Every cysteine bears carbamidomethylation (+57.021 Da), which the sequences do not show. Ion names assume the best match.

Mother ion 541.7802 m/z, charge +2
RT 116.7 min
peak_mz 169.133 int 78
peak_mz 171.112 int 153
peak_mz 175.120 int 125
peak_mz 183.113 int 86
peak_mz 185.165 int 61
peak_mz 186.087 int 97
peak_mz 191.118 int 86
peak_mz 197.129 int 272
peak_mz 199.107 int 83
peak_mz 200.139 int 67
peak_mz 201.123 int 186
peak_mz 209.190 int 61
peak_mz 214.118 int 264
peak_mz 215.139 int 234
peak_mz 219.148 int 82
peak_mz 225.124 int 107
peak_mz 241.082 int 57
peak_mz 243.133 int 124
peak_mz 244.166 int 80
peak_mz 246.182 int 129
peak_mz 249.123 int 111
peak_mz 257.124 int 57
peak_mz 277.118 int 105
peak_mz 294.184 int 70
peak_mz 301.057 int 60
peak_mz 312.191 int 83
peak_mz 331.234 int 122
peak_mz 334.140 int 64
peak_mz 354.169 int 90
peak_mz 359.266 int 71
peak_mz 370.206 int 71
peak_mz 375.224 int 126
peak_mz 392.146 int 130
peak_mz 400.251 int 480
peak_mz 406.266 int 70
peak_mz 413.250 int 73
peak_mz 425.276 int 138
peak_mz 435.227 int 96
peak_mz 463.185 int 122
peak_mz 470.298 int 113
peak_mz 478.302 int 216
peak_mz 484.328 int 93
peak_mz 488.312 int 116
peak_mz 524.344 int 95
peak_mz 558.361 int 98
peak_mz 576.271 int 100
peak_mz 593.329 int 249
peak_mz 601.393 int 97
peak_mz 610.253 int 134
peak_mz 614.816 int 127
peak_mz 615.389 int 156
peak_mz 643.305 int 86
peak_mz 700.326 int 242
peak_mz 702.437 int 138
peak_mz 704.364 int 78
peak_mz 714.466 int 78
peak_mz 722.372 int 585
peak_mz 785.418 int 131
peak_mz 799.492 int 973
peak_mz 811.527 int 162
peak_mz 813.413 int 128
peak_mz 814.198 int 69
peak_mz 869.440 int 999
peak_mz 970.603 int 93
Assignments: 331.234 (y3), 478.302 (y4), 593.329 (y5), 722.372 (y6), 869.440 (y7), 435.227 (y7(2+)), 214.118 (b3), 704.364 (y6-H2O), 334.140 (DFA internal), 392.146 (FED internal), 463.185 (EDFA internal)
Rank 1: GGVFEDFALK
Estimated confidence: 0.99
Modified residues: none
Formula: C51H75N11O15
Intensity explained: 29%
Protein: Uncharacterized protein aq_243 (aq_243, O66606)
Protein's organism: Aquifex aeolicus
Observed mass: 1081.546 Da
Order taken from the database: G1-V3, A8-K10
Probably co-isolated: LGIPTILVEK/2 at m/z 541.84, with 171.112 (b2), 375.224 (y3), 601.393 (y5), 702.437 (y6), 799.492 (y7)

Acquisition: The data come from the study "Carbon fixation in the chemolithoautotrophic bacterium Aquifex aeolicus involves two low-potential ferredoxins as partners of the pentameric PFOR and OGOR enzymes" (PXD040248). The sample originates from Aquifex aeolicus. The sample: strain: VF5; material: cells; medium: SME mineral medium with H2/CO2 and thiosulfate; time: late exponential phase; extract: soluble fraction. For digestion, trypsin was used. These are HCD spectra acquired on Q Exactive.